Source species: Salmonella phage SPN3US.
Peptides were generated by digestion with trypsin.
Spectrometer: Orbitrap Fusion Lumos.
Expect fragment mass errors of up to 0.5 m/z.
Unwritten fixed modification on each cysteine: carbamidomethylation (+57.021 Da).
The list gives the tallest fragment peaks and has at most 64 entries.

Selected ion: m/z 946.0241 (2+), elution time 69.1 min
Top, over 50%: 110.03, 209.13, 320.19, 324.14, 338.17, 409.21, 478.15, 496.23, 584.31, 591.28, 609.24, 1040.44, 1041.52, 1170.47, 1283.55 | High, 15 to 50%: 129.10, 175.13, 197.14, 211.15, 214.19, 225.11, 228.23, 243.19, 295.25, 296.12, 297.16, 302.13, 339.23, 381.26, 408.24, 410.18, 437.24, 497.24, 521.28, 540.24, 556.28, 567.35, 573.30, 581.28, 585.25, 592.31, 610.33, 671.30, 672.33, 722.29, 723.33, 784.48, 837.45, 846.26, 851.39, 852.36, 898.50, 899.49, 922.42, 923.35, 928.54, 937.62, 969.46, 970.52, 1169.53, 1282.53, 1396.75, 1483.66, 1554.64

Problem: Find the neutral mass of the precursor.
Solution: 1890.034 Da, obtained as 2 × (m/z − 1.00728).

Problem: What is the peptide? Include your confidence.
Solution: LSHASLLEAANLSPAQLR
ID confidence: 99%

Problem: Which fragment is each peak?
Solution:
110.03 → immonium H
175.13 → y1
320.19 → b3-H2O
338.17 → b3
409.21 → b4
410.18 → b4 isotope
478.15 → b5-H2O
496.23 → b5
521.28 → y10 2+
567.35 → y5-NH3
581.28 → a6
584.31 → y5
585.25 → y5 isotope
591.28 → b6-H2O
592.31 → b6-H2O isotope
609.24 → b6
610.33 → b6 isotope
671.30 → y6
722.29 → b7
784.48 → y7
846.26 → y16 2+
851.39 → b8
898.50 → y8
899.49 → y8 isotope
922.42 → b9
969.46 → y9
1040.44 → y10
1169.53 → y11
1282.53 → y12